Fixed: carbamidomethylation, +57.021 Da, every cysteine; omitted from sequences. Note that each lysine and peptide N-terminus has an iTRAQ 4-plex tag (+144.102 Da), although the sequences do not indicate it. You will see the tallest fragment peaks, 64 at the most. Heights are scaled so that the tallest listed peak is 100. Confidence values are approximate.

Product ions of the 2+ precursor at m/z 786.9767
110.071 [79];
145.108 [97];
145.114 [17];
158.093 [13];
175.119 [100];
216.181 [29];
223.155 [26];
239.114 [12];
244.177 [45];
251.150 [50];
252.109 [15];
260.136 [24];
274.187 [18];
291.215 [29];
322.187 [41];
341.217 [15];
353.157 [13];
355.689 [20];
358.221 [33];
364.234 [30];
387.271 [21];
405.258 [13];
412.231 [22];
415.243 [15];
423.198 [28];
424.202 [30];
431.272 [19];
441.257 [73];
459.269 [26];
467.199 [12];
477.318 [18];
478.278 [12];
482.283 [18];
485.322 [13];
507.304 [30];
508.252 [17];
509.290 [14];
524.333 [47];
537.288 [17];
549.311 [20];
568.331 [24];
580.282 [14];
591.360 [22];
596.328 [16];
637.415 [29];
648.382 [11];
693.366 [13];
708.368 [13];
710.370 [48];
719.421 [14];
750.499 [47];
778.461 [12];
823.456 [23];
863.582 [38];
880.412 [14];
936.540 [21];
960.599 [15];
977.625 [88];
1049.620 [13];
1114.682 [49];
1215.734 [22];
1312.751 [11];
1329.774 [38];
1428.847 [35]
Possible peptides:
1) VNTHNILIHLVR: 0.99
Matched intensity: 75%
Bonds covered: 11 of 11
Taxon: Mus musculus
Neutral mass: 1571.939 Da
Stretches of unproven order: none
What each peak is: 175.119 y1; 274.187 y2; 387.271 y3; 524.333 y4; 637.415 y5; 750.499 y6; 863.582 y7; 977.625 y8; 1114.682 y9; 1215.734 y10; 1329.774 y11; 244.177 b1; 358.221 b2; 459.269 b3; 596.328 b4; 710.370 b5; 823.456 b6; 412.231 b6 2+; 936.540 b7; 1049.620 b8; 158.093 y1-NH3; 507.304 y4-NH3; 960.599 y8-NH3; 1312.751 y11-NH3; 441.257 b3-H2O; 216.181 a1; 431.272 a3; 568.331 a4; 778.461 prec-NH3 2+; 223.155 internal IH-CO; 239.114 internal TH; 251.150 internal IH; 252.109 internal HN; 341.217 internal NIL; 353.157 internal NTH; 364.234 internal LIH; 467.199 internal NTHN; 477.318 internal ILIH; 478.278 internal HNIL; 110.071 immonium H; 145.108 intact tag

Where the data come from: Sample source (organism): Mus musculus. Conditions of this sample: material: sperm; itraq mix: Cmtm4 knockout and wild type. Proteins were digested with trypsin. The mass spectrometer was Q Exactive.